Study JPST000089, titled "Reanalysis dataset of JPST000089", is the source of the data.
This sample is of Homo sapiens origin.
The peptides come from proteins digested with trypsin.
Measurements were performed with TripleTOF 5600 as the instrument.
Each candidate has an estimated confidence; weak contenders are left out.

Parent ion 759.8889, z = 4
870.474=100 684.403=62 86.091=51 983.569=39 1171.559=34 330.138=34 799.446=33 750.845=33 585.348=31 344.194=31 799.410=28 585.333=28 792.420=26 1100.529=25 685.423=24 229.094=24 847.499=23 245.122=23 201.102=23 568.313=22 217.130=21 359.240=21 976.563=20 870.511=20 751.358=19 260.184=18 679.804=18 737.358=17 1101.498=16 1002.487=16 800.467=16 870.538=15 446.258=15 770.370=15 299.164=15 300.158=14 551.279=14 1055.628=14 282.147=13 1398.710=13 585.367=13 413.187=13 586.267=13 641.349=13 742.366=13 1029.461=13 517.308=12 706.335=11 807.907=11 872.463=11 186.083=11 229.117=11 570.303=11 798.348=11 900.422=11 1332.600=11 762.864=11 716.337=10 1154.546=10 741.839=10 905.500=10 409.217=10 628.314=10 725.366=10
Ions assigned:
- y3, 359.240
- y5, 585.333
- y6, 684.403
- y7, 799.446
- y8, 870.474
- y9, 983.569
- b3, 282.147
- b4, 413.187
- y5-NH3, 568.313
- b15-H2O^2+, 798.348
- internal-LAD, 300.158
Call: (ac)-AAPMTPAARPEDYEAALNAALADVPELAR
Confidence: 90%
Modifications: acetylation on the N-terminus; Theoretical neutral mass: 3035.5022 Da; Mass error: +8.0 ppm; Intensity explained: 28%; Backbone bonds with an ion: 8 of 28; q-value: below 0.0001; Protein match: 1,4-alpha-glucan-branching enzyme (GBE1, Q04446); Organism: Homo sapiens